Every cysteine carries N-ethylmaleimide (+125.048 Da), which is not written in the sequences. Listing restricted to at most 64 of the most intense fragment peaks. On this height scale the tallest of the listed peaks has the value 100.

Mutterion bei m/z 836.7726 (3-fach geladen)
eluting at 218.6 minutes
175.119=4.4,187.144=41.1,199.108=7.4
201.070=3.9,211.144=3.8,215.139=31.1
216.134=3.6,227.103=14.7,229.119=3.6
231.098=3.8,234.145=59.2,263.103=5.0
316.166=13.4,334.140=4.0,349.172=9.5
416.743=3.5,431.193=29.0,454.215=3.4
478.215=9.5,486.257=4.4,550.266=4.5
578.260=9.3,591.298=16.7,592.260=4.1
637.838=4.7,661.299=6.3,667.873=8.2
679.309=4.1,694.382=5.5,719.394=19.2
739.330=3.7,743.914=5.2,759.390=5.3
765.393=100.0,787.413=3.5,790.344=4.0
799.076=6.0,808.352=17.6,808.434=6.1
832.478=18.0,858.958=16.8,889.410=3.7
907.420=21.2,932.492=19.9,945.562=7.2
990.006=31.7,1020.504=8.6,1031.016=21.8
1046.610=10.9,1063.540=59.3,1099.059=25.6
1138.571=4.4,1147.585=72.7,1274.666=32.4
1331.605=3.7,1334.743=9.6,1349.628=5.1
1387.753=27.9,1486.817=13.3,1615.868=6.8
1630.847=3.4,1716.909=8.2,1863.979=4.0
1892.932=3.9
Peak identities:
- 234.15: y2
- 349.17: y3
- 478.22: y4
- 591.30: y5
- 719.39: y6
- 832.48: y7
- 416.74: y7^2
- 945.56: y8
- 1046.61: y9
- 1274.67: y10
- 637.84: y10^2
- 1387.75: y11
- 694.38: y11^2
- 1486.82: y12
- 743.91: y12^2
- 1615.87: y13
- 808.43: y13^2
- 1716.91: y14
- 858.96: y14^2
- 1863.98: y15
- 932.49: y15^2
- 990.01: y16^2
- 1063.54: y17^2
- 1099.06: y18^2
- 1147.59: y19^2
- 765.39: y19^3
- 799.08: y20^3
- 215.14: b2
- 216.13: y2-H2O
- 231.10: y4-NH3^2
- 1138.57: y19-H2O^2
- 187.14: a2
- 199.11: internal TP
- 229.12: internal EV
- 263.10: internal FD
- 316.17: internal PAF
- 334.14: internal AFD
- 431.19: internal PAFD
- 486.26: internal KLED
- 578.26: internal PAFDF
- 679.31: internal PAFDFT
Peptide call: ITPAFDFTEVICTLLKLEDSK
How sure: almost certain
Other candidates: none close
Mods: only the fixed ones; Mass error: +3.6 ppm; Bond coverage: 19 of 20; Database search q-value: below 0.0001; Protein's organism: Drosophila melanogaster; Precursor neutral mass: 2507.296 Da

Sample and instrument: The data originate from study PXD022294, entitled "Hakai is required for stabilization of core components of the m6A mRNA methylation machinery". The sample under study is from Drosophila melanogaster. Sample conditions: strain: S2R+; material: cells; genotype: control knockdown (lacZ dsRNA). For digestion, trypsin was used. Fragmentation by HCD; spectra measured on Q Exactive Plus.